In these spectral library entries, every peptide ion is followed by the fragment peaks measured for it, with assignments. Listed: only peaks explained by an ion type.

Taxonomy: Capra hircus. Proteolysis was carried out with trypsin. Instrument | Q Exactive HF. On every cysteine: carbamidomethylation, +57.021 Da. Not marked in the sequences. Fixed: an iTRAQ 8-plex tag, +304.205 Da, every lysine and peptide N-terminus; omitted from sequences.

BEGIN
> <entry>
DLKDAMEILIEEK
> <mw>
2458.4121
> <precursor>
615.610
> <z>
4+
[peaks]
102.055;10 "imm E"
104.053;6 "imm M"
305.209;11 "cleaved tag"
420.235;15 "b1+"
451.318;30 "y1+"
483.313;6 "b3++"
540.826;50 "b4++"
562.348;8 "y2-H2O+"
576.348;41 "b5++"
580.355;13 "y2+"
641.870;32 "b6++"
691.386;5 "y3-H2O+"
692.389;19 "y3-NH3+"
706.389;100 "b7++"
709.402;14 "y3+"
762.926;15 "b8++"
822.472;7 "y4+"
END
ID confidence: very strong

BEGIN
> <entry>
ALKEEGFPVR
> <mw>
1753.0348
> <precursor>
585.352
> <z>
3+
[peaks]
102.055;20 "imm E"
175.119;100 "y1+"
354.214;42 "y3-NH3+"
371.242;27 "y3+"
376.246;72 "b1+"
461.320;17 "b3++"
489.330;25 "b2+"
575.330;50 "y5+"
618.869;19 "b6++"
704.371;29 "y6+"
833.412;31 "y7+"
END
ID confidence: very strong